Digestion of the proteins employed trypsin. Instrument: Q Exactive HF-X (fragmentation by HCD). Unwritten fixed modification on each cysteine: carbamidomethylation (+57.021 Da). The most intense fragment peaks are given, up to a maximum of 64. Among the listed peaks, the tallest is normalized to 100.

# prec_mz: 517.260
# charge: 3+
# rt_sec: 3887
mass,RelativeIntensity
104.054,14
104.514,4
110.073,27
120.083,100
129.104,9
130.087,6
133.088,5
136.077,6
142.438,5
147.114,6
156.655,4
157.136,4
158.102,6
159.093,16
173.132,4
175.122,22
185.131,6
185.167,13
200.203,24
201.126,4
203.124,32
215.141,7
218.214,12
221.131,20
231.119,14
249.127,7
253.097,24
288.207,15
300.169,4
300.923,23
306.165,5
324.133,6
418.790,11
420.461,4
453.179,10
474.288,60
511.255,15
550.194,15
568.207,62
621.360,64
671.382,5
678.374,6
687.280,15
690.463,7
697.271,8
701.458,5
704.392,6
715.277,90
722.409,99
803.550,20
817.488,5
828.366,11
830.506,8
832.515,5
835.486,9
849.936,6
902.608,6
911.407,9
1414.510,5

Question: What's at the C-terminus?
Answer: R, that is, arginine.

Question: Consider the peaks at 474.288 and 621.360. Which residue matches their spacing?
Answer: For a gap of 147.072, the match is phenylalanine (F), with residue mass 147.068.

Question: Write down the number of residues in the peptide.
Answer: Length: 12 residues.

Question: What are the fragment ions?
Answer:
175.122 → y1 +R
288.207 → y2 +L
474.288 → y3 +W
621.360 → y4 +F
722.409 → y5 +T
835.486 → y6 +L
253.097 → b2 +HD
324.133 → b3 +A
453.179 → b4 +E
568.207 → b5 +D
715.277 → b6 +F
828.366 → b7 +L
704.392 → y5-H2O
817.488 → y6-H2O
550.194 → b5-H2O
697.271 → b6-H2O
911.407 → b8-H2O
687.280 → a6
511.255 → parent-H2O+++
215.141 → internal-LT
221.131 → internal-TF-CO
249.127 → internal-TF
110.073 → Imm-H
120.083 → Imm-F
159.093 → Imm-W

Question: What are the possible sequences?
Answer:
* HDAEDFLTFWLR, secure